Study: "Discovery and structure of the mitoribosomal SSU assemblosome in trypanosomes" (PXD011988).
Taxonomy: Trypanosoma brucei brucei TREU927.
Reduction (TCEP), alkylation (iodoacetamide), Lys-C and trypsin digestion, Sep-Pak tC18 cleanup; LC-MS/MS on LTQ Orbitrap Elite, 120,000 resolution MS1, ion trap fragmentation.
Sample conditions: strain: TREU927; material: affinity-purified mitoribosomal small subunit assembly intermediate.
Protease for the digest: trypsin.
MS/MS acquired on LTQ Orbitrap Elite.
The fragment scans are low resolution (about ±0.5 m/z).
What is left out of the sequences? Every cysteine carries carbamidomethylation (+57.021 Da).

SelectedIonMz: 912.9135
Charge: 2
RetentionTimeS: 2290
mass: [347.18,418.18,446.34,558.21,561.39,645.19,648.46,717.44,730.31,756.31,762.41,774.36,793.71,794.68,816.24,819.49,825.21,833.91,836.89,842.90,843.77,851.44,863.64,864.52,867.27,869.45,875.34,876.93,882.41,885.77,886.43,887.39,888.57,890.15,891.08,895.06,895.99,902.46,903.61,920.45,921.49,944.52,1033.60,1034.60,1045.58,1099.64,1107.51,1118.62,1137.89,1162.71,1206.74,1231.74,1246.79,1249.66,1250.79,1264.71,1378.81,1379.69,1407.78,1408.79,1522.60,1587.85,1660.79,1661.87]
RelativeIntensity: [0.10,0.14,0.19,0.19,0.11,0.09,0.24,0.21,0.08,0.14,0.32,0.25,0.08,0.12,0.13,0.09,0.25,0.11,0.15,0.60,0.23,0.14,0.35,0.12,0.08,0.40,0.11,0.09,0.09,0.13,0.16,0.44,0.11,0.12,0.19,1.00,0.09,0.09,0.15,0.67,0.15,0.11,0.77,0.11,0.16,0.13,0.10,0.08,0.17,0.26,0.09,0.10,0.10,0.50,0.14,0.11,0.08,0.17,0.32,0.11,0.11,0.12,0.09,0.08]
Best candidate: GTGSDGTSELGTNSDWLK
Confidence: 0.99
Other candidates: nothing close
PTMs: none | Molecular formula: C75H117N21O32 | Precursor error: -2.7 ppm | Share of listed intensity explained: 51% | Backbone bonds with an ion: 11 of 17 | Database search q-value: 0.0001 | Protein match: Uncharacterized protein (Tb07.27E10.570, Q57ZG1) | Position in protein: 427-444 | Order not shown by the fragments: G1-T2, G3-D5, G6-T7, W16-K18
Fragment assignments:
- b5, 418.18
- y3, 446.34
- b7-H2O, 558.21
- y4, 561.39
- y5, 648.46
- y6, 762.41
- b9-H2O, 774.36
- y16²⁺, 833.91
- y7, 863.64
- y7 isotope, 864.52
- b10-H2O, 887.39
- b10-H2O isotope, 888.57
- y8-H2O, 902.46
- y8, 920.45
- y8 isotope, 921.49
- b11-H2O, 944.52
- y9, 1033.60
- y9 isotope, 1034.60
- b12-H2O, 1045.58
- y10, 1162.71
- y11, 1249.66
- y11 isotope, 1250.79
- b14, 1264.71
- b15, 1379.69
- y13, 1407.78
- y13 isotope, 1408.79
- b17-H2O, 1660.79
- b17-H2O isotope, 1661.87